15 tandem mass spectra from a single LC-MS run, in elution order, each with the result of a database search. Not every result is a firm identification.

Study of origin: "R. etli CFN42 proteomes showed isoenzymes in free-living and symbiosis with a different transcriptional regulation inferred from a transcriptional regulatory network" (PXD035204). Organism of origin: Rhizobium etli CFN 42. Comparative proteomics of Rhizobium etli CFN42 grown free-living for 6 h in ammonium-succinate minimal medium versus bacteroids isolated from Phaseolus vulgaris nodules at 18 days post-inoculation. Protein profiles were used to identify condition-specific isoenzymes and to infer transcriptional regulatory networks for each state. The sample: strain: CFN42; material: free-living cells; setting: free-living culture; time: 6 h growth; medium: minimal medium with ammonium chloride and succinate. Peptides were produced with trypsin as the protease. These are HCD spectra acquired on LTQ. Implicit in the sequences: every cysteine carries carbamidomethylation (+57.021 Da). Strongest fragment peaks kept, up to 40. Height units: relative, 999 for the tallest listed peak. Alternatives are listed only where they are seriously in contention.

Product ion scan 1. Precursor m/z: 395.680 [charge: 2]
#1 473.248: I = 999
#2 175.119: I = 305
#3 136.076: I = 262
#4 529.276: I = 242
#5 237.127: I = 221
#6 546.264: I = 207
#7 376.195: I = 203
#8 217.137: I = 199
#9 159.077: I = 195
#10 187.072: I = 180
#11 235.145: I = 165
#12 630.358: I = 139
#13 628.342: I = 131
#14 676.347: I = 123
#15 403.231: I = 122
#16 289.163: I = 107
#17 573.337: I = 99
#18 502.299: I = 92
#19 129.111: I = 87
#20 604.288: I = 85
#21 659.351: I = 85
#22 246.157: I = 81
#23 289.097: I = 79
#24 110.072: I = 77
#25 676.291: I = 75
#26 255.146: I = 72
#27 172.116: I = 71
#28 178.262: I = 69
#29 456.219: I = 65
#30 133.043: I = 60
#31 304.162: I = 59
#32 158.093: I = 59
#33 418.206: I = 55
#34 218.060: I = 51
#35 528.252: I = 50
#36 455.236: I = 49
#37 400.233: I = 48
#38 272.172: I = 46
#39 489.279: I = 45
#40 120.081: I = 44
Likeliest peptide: DAMPSGGR 0.90
Intensity explained: 46%
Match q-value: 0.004
Order not shown by the fragments: D1-A2
What each peak is: 158.093 y1-NH3; 159.077 a2; 175.119 y1; 187.072 b2; 237.127 y5++; 289.163 y3; 376.195 y4; 455.236 y5-H2O; 456.219 y5-NH3; 473.248 y5; 604.288 y6

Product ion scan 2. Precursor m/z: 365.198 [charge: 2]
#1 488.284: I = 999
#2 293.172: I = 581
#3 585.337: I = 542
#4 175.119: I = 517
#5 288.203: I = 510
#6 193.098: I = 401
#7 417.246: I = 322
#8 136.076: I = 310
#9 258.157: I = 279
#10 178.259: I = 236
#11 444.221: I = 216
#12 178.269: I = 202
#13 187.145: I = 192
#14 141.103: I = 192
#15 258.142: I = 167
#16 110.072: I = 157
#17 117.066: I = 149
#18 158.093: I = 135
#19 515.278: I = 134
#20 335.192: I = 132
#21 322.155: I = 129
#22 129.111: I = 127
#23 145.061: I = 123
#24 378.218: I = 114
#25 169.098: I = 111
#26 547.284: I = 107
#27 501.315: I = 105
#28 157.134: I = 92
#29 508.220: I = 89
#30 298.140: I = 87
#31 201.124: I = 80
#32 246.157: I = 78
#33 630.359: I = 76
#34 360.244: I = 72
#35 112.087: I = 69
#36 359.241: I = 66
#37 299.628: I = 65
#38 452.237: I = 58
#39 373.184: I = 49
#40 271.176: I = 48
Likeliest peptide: GSPAEIR 0.90
Intensity explained: 54%
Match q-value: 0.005
Order not shown by the fragments: G1-S2
What each peak is: 112.087 imm(R-NH3); 117.066 a2; 141.103 int PA-CO; 145.061 b2; 158.093 y1-NH3; 169.098 int PA; 175.119 y1; 271.176 y2-NH3; 288.203 y2; 293.172 y5++; 298.140 int PAE; 417.246 y3; 488.284 y4; 585.337 y5

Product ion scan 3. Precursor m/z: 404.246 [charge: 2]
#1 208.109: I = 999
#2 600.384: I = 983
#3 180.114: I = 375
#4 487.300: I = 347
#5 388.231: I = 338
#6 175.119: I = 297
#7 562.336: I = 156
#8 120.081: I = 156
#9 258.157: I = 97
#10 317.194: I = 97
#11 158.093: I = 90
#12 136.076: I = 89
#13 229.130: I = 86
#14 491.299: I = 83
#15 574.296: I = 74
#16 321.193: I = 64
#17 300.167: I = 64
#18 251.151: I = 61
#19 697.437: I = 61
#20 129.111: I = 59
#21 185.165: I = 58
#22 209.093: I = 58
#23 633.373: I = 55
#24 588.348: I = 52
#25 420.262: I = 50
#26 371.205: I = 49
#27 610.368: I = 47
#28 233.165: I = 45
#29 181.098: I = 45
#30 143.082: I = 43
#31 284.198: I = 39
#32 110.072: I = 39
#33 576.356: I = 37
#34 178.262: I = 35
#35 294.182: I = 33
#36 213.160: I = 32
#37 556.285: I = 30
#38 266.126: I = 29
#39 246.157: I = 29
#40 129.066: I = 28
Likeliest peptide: no confident match

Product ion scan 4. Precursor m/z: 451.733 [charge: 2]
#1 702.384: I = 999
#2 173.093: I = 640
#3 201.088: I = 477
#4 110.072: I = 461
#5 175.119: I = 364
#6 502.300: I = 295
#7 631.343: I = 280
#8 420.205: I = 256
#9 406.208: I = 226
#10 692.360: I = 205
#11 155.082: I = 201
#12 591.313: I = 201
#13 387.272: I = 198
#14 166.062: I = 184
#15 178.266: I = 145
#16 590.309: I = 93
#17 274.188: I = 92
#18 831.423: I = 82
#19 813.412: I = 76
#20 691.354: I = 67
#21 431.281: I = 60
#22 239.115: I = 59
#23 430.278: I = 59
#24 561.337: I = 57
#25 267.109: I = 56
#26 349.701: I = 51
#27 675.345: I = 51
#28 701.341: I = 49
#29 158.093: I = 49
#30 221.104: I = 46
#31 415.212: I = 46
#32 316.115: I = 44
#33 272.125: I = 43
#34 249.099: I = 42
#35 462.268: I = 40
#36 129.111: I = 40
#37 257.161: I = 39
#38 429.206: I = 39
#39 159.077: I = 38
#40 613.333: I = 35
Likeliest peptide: AEAEDIVR 0.99
Intensity explained: 57%
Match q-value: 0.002
Order not shown by the fragments: none
What each peak is: 158.093 y1-NH3; 173.093 a2; 175.119 y1; 201.088 b2; 257.161 y2-NH3; 272.125 b3; 274.188 y2; 316.115 int AED; 387.272 y3; 502.300 y4; 613.333 y5-H2O; 631.343 y5; 702.384 y6; 813.412 y7-H2O; 831.423 y7

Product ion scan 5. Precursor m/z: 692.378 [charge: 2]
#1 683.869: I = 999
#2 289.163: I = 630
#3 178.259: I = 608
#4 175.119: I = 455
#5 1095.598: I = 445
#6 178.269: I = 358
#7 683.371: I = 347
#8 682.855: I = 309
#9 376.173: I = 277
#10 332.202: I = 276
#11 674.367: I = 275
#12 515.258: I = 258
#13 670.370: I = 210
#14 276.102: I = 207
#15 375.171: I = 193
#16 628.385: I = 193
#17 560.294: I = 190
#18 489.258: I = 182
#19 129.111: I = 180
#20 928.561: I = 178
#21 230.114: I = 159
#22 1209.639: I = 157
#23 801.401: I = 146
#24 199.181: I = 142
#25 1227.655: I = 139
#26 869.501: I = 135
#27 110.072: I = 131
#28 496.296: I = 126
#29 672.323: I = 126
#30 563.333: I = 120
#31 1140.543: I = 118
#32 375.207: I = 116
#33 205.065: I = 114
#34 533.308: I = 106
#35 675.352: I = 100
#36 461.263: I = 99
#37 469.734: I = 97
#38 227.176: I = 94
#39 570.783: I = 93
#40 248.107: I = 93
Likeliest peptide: ILTTHFRPENR 0.60
What each peak is: 110.072 imm(H); 175.119 y1; 199.181 a2; 227.176 b2; 289.163 y2; 469.734 y7-NH3++; 515.258 y4; 570.783 y9-NH3++; 683.371 prec-H2O++; 683.869 prec-NH3++; 801.401 y6-NH3; 869.501 b7; 1095.598 b9; 1209.639 b10

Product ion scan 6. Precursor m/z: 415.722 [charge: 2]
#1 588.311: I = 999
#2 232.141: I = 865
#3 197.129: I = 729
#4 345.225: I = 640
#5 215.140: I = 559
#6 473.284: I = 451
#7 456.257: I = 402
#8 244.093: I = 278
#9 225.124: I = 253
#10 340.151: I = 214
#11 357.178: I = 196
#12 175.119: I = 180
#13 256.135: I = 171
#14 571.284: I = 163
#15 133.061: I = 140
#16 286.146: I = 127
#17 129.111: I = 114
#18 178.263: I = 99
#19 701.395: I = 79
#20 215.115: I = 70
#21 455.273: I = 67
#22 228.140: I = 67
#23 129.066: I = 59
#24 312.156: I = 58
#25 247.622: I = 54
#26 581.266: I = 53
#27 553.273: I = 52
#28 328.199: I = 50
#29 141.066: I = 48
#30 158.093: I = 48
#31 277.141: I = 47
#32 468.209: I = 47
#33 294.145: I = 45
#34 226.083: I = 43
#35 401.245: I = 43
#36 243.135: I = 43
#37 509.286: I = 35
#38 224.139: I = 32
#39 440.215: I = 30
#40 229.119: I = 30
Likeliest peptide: ELDQLGR 0.65 / ELDQIGR 0.35
What each peak is (top candidate): 158.093 y1-NH3; 175.119 y1; 215.115 y2-NH3; 215.140 a2; 225.124 b2-H2O; 229.119 int LD; 232.141 y2; 243.135 b2; 244.093 int DQ; 286.146 y5-NH3++; 328.199 y3-NH3; 340.151 b3-H2O; 345.225 y3; 357.178 int LDQ; 455.273 y4-H2O; 456.257 y4-NH3; 468.209 b4-H2O; 473.284 y4; 571.284 y5-NH3; 588.311 y5; 701.395 y6

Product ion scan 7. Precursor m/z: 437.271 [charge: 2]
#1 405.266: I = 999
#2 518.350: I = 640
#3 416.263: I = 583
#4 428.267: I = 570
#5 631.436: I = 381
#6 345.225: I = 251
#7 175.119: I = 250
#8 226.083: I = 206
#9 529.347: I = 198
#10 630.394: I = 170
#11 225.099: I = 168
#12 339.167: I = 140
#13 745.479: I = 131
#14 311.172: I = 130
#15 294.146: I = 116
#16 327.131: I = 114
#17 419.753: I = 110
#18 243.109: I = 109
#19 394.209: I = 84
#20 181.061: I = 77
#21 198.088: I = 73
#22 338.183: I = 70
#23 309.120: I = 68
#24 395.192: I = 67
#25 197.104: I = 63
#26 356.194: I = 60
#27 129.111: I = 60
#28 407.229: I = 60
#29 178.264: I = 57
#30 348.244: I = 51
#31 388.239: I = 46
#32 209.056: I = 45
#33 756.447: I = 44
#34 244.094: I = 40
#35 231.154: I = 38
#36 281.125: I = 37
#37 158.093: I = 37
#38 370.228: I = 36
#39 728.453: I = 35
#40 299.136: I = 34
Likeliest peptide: unknown

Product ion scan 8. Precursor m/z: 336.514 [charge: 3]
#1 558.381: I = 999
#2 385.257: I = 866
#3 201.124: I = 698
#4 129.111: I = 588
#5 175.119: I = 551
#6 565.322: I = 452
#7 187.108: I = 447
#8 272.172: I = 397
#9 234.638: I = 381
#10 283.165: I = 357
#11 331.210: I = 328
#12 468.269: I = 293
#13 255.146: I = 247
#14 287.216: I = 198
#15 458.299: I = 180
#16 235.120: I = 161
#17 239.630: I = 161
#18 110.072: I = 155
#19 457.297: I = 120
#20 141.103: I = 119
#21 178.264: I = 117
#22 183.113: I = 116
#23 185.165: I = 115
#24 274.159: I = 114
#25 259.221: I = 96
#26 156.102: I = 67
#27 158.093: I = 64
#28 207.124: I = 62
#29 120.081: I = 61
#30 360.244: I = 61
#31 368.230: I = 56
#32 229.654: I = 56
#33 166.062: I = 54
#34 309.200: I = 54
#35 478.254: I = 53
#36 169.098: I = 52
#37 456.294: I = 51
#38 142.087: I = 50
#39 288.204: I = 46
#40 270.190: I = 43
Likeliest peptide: DLDVPHGVR 0.85
Intensity explained: 36%
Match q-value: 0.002
Order not shown by the fragments: D1-V4, G7-V8
What each peak is: 110.072 imm(H); 158.093 y1-NH3; 175.119 y1; 201.124 a2; 234.638 y4++; 283.165 y5++; 331.210 y3; 468.269 y4; 565.322 y5

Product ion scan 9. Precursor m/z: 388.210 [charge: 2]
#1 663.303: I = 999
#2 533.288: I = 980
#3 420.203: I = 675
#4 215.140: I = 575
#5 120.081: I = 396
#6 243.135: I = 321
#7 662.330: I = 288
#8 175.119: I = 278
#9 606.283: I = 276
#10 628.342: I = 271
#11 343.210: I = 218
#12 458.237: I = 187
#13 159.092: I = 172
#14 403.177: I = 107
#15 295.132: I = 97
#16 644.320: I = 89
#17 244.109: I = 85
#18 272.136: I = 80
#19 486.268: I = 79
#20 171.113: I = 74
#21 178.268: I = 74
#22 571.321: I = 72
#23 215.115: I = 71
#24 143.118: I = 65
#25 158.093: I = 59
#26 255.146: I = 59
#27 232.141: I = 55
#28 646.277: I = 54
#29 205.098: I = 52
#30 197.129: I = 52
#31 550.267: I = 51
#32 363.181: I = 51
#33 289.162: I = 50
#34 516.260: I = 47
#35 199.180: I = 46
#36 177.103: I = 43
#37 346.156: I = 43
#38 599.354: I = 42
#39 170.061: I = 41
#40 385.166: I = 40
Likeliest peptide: LELGMGR 0.98
Intensity explained: 52%
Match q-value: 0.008
Order not shown by the fragments: none
What each peak is: 143.118 int LG-CO; 158.093 y1-NH3; 171.113 int LG; 175.119 y1; 215.115 y2-NH3; 215.140 a2; 232.141 y2; 243.135 b2; 346.156 y3-NH3; 363.181 y3; 403.177 y4-NH3; 420.203 y4; 516.260 y5-NH3; 533.288 y5; 644.320 y6-H2O; 662.330 y6

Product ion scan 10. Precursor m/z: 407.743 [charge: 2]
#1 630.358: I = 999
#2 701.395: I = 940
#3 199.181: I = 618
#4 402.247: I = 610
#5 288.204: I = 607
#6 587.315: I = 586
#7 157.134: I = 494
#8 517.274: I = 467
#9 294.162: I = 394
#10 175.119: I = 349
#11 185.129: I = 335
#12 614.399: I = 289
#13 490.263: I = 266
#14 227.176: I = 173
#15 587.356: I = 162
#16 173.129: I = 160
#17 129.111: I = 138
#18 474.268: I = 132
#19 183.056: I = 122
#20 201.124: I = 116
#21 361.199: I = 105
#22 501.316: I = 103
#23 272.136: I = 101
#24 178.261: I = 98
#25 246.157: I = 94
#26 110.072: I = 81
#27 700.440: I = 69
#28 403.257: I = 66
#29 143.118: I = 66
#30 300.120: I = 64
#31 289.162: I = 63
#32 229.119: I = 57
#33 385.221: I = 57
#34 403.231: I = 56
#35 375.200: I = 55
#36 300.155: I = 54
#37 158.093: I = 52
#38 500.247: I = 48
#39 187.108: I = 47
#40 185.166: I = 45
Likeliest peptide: IALDINR 0.98
Intensity explained: 51%
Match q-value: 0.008
Order not shown by the fragments: none
What each peak is: 157.134 a2; 158.093 y1-NH3; 175.119 y1; 185.129 b2; 201.124 int LD-CO; 229.119 int LD; 272.136 y2-NH3; 289.162 y2; 300.155 int ALD; 385.221 y3-NH3; 402.247 y3; 500.247 y4-NH3; 517.274 y4; 630.358 y5; 701.395 y6

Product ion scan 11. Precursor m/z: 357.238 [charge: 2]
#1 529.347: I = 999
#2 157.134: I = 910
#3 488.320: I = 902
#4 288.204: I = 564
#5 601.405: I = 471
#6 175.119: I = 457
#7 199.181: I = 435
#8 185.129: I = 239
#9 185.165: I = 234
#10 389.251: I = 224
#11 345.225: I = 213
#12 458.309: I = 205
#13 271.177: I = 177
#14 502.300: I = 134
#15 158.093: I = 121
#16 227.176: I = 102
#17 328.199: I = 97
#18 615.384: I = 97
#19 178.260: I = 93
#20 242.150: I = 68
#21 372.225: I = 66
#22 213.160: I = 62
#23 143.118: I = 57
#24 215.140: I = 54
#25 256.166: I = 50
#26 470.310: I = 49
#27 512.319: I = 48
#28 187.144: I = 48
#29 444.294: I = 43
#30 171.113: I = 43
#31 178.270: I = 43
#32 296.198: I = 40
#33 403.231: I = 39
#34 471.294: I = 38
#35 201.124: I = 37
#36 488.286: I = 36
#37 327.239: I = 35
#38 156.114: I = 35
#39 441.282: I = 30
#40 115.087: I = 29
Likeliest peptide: AIALGIR 0.75 / IAALGIR 0.10
What each peak is (top candidate): 143.118 int LG-CO; 157.134 a2; 158.093 y1-NH3; 171.113 int LG; 175.119 y1; 185.129 b2; 242.150 int ALG; 256.166 b3; 271.177 y2-NH3; 288.204 y2; 328.199 y3-NH3; 345.225 y3; 441.282 y4-NH3; 458.309 y4; 512.319 y5-NH3; 529.347 y5

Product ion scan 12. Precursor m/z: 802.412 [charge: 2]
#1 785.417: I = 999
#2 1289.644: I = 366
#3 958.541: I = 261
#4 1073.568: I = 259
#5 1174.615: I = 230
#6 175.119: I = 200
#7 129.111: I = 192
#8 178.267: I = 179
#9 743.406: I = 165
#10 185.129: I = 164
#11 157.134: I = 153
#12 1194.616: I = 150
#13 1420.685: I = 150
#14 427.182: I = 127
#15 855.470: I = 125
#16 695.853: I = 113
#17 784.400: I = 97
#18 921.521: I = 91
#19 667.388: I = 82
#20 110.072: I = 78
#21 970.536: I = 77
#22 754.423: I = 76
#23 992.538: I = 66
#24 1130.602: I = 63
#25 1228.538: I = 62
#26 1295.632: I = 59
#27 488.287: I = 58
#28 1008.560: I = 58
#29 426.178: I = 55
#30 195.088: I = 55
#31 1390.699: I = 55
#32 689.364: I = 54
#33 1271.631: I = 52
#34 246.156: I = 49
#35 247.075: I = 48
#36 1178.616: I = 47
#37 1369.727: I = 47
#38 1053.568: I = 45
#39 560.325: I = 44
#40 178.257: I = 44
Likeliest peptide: unidentified

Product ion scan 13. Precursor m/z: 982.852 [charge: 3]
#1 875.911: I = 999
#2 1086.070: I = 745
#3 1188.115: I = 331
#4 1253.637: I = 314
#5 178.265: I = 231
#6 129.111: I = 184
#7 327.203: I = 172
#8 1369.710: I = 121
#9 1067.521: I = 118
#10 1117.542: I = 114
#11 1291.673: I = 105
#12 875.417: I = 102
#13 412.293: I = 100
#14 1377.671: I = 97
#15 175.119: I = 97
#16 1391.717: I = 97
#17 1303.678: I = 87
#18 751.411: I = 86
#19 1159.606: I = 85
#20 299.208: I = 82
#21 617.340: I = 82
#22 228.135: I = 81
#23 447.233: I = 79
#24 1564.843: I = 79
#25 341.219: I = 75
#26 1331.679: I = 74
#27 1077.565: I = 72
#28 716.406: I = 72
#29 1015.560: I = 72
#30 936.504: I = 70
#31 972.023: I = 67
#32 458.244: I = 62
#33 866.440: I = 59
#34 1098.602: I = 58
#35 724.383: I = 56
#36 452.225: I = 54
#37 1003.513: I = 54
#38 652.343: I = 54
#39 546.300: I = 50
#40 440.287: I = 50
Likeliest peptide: unidentified

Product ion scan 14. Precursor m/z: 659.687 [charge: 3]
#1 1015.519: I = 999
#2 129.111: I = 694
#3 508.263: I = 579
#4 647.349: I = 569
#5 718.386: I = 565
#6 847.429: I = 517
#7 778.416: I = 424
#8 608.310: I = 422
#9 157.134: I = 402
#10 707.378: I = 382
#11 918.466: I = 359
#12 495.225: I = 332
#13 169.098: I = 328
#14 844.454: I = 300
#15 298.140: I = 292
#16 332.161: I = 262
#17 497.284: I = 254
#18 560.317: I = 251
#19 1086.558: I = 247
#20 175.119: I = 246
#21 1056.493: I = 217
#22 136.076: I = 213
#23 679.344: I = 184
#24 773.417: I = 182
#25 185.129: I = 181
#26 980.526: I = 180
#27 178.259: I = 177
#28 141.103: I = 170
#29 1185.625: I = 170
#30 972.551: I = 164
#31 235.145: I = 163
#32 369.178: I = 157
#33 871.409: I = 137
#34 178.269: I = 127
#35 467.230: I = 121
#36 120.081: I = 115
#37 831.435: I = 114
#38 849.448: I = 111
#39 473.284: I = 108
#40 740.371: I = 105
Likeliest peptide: unassigned

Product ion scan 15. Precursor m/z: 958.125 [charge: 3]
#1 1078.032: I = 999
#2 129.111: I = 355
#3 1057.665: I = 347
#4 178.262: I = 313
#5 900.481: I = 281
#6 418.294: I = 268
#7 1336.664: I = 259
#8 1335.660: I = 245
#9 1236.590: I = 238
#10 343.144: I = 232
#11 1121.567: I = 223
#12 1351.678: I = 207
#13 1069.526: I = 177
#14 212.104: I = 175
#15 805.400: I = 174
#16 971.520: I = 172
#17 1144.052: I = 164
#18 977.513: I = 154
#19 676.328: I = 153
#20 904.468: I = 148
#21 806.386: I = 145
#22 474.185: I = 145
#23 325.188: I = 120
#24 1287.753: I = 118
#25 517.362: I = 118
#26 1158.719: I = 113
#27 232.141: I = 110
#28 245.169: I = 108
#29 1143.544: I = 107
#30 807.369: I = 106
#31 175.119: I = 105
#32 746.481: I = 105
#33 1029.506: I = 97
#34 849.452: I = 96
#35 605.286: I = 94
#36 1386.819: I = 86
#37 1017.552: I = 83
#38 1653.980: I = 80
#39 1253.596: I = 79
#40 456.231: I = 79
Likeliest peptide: LPNMMMPPLMNNHGNYIVSLGNVCR 0.90
Intensity explained: 40%
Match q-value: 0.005
Order not shown by the fragments: L1-N3, P8-H13, G14-Y16, S19-L20, G21-C24
What each peak is: 175.119 y1; 325.188 b3; 343.144 int PNM; 456.231 b4; 474.185 int PNMM; 605.286 y5; 805.400 y7; 904.468 y8; 1017.552 y9; 1029.506 y18++; 1069.526 y19-NH3++; 1078.032 y19++; 1143.544 y20++; 1144.052 y20++ isotope; 1351.678 y12